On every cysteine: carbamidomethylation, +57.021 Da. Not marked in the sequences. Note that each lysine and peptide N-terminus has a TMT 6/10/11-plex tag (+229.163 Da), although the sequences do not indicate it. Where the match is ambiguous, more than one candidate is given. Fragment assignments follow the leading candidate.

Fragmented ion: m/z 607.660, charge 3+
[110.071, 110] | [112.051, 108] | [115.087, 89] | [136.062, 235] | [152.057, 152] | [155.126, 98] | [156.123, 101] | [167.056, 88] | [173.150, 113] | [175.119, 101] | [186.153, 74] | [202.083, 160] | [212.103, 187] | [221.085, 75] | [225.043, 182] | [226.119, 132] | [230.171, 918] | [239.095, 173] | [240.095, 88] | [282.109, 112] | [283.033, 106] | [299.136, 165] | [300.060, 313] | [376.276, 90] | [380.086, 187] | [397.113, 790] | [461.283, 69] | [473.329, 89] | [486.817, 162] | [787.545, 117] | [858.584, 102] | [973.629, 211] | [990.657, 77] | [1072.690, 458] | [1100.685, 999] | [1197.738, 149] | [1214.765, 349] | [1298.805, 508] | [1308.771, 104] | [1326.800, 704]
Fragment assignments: 300.060: y2+; 397.113: y3+; 787.545: b3+; 858.584: b4+; 486.817: b5++; 1100.685: b6+; 1197.738: b7+; 202.083: y2-H3PO4+; 283.033: y2-NH3+; 299.136: y3-H3PO4+; 380.086: y3-NH3+; 1308.771: b8-NH3+; 1072.690: a6+; 230.171: cleaved tag
Candidate: SLKANQPQVPNS(+79.97) [99%]
Calculated mass: 1819.9599 Da | Matched intensity: 52% | Bond coverage: 7 of 11 | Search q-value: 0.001 | Source protein: Endoribonuclease Dicer (DICER1, Q9UPY3) | Organism: Homo sapiens | Observed mass: 1819.958 Da | Order taken from the database: S1-K3, Q8-V9, N11-S12

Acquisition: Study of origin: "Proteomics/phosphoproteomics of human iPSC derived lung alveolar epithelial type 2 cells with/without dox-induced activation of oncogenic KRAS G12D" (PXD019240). The sample analysed here came from Homo sapiens. Sample conditions: strain: iPSC line with NKX2-1 GFP and SFTPC tdTomato reporters; material: iPSC-derived alveolar epithelial type 2 cells; genotype: doxycycline-inducible KRAS G12D in AAVS1; extract: phosphopeptide enrichment; tmt mix: doxycycline vs vehicle. Enzyme used for proteolysis: trypsin. The mass spectrometer was Q Exactive HF-X. Fragment peaks have been charge-reduced to 1+ wherever their charge could be determined.